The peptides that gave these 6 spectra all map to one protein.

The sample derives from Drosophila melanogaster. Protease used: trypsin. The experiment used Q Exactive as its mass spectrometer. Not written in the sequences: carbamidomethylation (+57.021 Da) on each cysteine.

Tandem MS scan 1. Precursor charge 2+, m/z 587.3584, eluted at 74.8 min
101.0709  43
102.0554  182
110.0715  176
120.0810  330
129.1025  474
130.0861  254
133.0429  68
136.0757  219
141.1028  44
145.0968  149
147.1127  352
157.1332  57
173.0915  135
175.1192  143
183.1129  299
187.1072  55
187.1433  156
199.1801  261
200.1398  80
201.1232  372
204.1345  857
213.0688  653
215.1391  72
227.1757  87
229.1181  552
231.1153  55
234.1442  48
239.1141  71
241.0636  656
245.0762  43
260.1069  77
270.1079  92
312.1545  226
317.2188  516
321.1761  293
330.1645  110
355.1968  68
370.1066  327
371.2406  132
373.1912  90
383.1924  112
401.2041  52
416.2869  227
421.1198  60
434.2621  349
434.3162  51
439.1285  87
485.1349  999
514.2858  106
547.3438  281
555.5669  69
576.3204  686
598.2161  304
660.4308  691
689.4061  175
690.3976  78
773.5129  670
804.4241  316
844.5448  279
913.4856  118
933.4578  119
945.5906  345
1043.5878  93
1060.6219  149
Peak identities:
| m/z | ion |
|---|---|
| 660.4308 | y6 |
| 773.5129 | y7 |
| 229.1181 | b2 |
| 129.1025 | y1-H2O |
| 201.1232 | a2 |
| 147.1127 | y1 |
| 434.2621 | y4 |
| 945.5906 | y9 |
| 321.1761 | y3 |
| 547.3438 | y5 |
| 844.5448 | y8 |
| 130.0861 | y1-NH3 |
| 312.1545 | b3-H2O |
| 1060.6219 | y10 |
| 383.1924 | b4-H2O |
| 330.1645 | b3 |
| 514.2858 | b5 |
| 1043.5878 | y10-NH3 |
| 401.2041 | b4 |
| 234.1442 | y2 |
Assignment: LDTALLLLSSK, probability 99%

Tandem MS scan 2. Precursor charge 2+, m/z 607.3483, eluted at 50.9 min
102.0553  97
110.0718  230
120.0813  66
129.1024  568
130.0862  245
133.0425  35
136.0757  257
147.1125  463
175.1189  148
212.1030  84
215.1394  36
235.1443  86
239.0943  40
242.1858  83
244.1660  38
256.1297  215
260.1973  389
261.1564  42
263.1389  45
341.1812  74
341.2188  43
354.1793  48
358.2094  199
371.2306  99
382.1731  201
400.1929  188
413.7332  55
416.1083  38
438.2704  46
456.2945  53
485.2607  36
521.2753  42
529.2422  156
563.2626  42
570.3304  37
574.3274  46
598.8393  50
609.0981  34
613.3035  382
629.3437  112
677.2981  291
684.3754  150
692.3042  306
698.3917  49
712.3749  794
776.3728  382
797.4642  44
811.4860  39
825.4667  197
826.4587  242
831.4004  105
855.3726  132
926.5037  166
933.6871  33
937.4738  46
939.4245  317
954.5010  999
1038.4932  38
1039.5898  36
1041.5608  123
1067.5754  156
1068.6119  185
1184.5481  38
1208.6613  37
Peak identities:
| m/z | ion |
|---|---|
| 954.5010 | b8 |
| 712.3749 | b6 |
| 129.1024 | y1-H2O |
| 147.1125 | y1 |
| 260.1973 | y2 |
| 613.3035 | b5 |
| 130.0862 | y1-NH3 |
| 825.4667 | b7 |
| 400.1929 | b3 |
| 926.5037 | a8 |
| 1067.5754 | b9 |
| 684.3754 | a6 |
| 371.2306 | y3-H2O |
| 102.0553 | immonium E |
| 242.1858 | y2-H2O |
| 598.8393 | p-NH3²⁺ |
| 937.4738 | b8-NH3 |
| 797.4642 | y7-NH3 |
| 1039.5898 | y9-H2O |
Assignment: RQDVNVLELK, probability 99%

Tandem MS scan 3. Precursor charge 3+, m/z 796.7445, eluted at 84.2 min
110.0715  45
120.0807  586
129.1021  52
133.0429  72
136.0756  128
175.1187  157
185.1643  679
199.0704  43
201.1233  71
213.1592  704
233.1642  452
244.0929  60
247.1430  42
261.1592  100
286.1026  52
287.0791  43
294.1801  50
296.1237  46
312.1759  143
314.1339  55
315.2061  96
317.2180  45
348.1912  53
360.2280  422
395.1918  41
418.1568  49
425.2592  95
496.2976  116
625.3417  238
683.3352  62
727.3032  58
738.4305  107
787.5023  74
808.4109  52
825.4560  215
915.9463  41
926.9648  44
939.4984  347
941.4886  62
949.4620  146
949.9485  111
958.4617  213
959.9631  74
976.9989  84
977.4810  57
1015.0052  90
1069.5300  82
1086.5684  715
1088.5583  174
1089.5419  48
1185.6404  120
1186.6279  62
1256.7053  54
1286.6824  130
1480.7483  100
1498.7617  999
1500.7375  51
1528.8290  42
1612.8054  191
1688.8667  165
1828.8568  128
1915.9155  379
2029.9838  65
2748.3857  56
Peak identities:
| m/z | ion |
|---|---|
| 1498.7617 | y13 |
| 1086.5684 | y9 |
| 213.1592 | b2 |
| 185.1643 | a2 |
| 120.0807 | immonium F |
| 233.1642 | internal FI-CO |
| 360.2280 | b3 |
| 1915.9155 | y17 |
| 939.4984 | y8 |
| 625.3417 | y5 |
| 825.4560 | y7 |
| 958.4617 | y17²⁺ |
| 1612.8054 | y14 |
| 175.1187 | y1 |
| 949.4620 | y17-H2O²⁺ |
| 312.1759 | y2 |
| 1286.6824 | y11 |
| 1185.6404 | y10 |
| 496.2976 | y4 |
| 949.9485 | y17-NH3²⁺ |
| 738.4305 | y6 |
| 1480.7483 | y13-H2O |
| 261.1592 | internal FI |
| 425.2592 | y3 |
| 1015.0052 | y18²⁺ |
| 201.1233 | internal IS |
| 244.0929 | internal EN |
| 314.1339 | internal PDT |
| 348.1912 | internal FIS |
| 418.1568 | internal SSEN |
| 296.1237 | internal PDT-H2O |
| 110.0715 | immonium H |
| 247.1430 | internal VF |
Assignment: LVFISSENPDTVFNSIEALHR, probability 99%
Probably mixed in: GSCEPPVLM[+15.9949]EITYCGTNPEDKPILFLGK [z=4] - y3 317.2180, b7 727.3032, y7 787.5023, y14 1528.8290, y15 1688.8667, y24 2748.3857

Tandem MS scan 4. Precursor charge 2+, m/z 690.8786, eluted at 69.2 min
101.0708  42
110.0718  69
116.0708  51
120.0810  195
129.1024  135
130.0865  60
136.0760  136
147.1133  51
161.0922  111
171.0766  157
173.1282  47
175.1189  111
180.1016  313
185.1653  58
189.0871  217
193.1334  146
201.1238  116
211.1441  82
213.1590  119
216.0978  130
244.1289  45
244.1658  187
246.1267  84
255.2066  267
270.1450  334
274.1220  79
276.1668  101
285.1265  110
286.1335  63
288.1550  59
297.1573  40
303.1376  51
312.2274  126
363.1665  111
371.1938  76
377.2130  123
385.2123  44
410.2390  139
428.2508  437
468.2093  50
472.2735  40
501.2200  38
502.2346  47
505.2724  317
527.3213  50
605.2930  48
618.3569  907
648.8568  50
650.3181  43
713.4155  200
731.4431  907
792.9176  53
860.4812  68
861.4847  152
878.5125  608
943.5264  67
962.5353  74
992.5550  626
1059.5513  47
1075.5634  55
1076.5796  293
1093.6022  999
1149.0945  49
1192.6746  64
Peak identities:
| m/z | ion |
|---|---|
| 1093.6022 | y9 |
| 731.4431 | y6 |
| 618.3569 | y5 |
| 992.5550 | y8 |
| 878.5125 | y7 |
| 270.1450 | b3-H2O |
| 505.2724 | y4 |
| 1076.5796 | y9-NH3 |
| 189.0871 | b2 |
| 120.0810 | immonium F |
| 171.0766 | b2-H2O |
| 861.4847 | y7-NH3 |
| 216.0978 | internal TN |
| 377.2130 | y3 |
| 201.1238 | internal VT |
| 363.1665 | internal TNF |
| 161.0922 | a2 |
| 175.1189 | y1 |
| 276.1668 | y2 |
| 371.1938 | b4-H2O |
| 1192.6746 | y10 |
| 288.1550 | b3 |
| 173.1282 | internal VT-CO |
| 650.3181 | b6 |
| 101.0708 | immonium Q |
Assignment: TSVTNFILQTTR, probability 99%

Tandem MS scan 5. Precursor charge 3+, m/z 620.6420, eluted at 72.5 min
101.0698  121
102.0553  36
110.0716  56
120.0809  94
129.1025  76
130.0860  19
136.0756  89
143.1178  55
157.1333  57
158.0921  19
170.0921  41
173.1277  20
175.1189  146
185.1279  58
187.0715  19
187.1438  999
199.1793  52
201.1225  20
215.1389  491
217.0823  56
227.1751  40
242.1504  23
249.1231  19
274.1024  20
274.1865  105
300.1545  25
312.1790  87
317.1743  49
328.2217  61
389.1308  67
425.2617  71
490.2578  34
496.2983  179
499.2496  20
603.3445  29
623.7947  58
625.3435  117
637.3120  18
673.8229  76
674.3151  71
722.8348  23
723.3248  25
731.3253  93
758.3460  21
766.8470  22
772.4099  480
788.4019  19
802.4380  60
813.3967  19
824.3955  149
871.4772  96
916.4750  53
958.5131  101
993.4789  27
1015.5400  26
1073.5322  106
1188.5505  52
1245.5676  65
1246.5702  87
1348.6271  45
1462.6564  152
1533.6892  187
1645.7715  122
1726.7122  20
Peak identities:
| m/z | ion |
|---|---|
| 187.1438 | a2 |
| 215.1389 | b2 |
| 772.4099 | y6 |
| 496.2983 | y4 |
| 175.1189 | y1 |
| 1645.7715 | y15 |
| 625.3435 | y5 |
| 1073.5322 | y9 |
| 958.5131 | y8 |
| 871.4772 | y7 |
| 120.0809 | immonium F |
| 731.3253 | y13²⁺ |
| 1246.5702 | y11 isotope |
| 312.1790 | y2 |
| 673.8229 | y12²⁺ |
| 425.2617 | y3 |
| 389.1308 | internal DTGD |
| 1245.5676 | y11 |
| 328.2217 | b3 |
| 185.1279 | internal LA |
| 157.1333 | internal LA-CO |
| 217.0823 | internal DT |
| 110.0716 | immonium H |
| 199.1793 | internal LL-CO |
| 1188.5505 | y10 |
| 227.1751 | internal LL |
| 102.0553 | immonium E |
| 300.1545 | internal LAD |
| 722.8348 | y13-NH3²⁺ |
| 766.8470 | y14²⁺ |
| 758.3460 | y14-NH3²⁺ |
| 274.1024 | internal DTG |
| 187.0715 | internal AD |
| 158.0921 | y1-NH3 |
Assignment: TLLADTGDDSVFEALHR, probability 99%

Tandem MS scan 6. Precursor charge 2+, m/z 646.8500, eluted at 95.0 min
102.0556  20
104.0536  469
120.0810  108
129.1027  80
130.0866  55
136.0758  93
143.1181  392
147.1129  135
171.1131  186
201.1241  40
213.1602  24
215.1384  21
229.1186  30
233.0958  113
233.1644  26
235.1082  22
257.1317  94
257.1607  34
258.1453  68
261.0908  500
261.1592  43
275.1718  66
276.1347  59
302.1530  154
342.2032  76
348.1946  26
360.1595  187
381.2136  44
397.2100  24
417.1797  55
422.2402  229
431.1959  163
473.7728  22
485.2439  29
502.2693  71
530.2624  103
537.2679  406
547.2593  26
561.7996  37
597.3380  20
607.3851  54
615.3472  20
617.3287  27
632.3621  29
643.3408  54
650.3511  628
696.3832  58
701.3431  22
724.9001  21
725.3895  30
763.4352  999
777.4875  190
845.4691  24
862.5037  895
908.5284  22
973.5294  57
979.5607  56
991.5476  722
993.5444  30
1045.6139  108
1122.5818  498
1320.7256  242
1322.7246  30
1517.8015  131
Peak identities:
| m/z | ion |
|---|---|
| 763.4352 | y6 |
| 862.5037 | y7 |
| 991.5476 | y8 |
| 650.3511 | y5 |
| 261.0908 | internal ME |
| 1122.5818 | y9 |
| 104.0536 | immonium M |
| 537.2679 | y4 |
| 143.1181 | a2 |
| 422.2402 | y3 |
| 360.1595 | internal MEV |
| 171.1131 | b2 |
| 431.1959 | b4 |
| 302.1530 | b3 |
| 147.1129 | y1 |
| 233.0958 | internal ME-CO |
| 120.0810 | immonium F |
| 530.2624 | b5 |
| 129.1027 | y1-H2O |
| 342.2032 | internal EVL |
| 502.2693 | a5 |
| 258.1453 | y2-NH3 |
| 275.1718 | y2 |
| 276.1347 | internal FQ |
| 973.5294 | y8-H2O |
| 130.0866 | y1-NH3 |
| 201.1241 | internal EV-CO |
| 561.7996 | y9²⁺ |
| 257.1607 | y2-H2O |
| 229.1186 | internal EV |
| 213.1602 | internal VL |
| 845.4691 | y7-NH3 |
| 102.0556 | immonium E |
Assignment: GIMEVLLDFQK, probability 99%

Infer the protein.
GH11924p (Dmel\CG13326, Q7JYM7).

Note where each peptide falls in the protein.
LDTALLLLSSK (36-46), RQDVNVLELK (64-73), LVFISSENPDTVFNSIEALHR (172-192), TLLADTGDDSVFEALHR (237-253), TSVTNFILQTTR (539-550), GIMEVLLDFQK (562-572).

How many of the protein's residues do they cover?
They account for 82 of the protein's 867 residues (9%).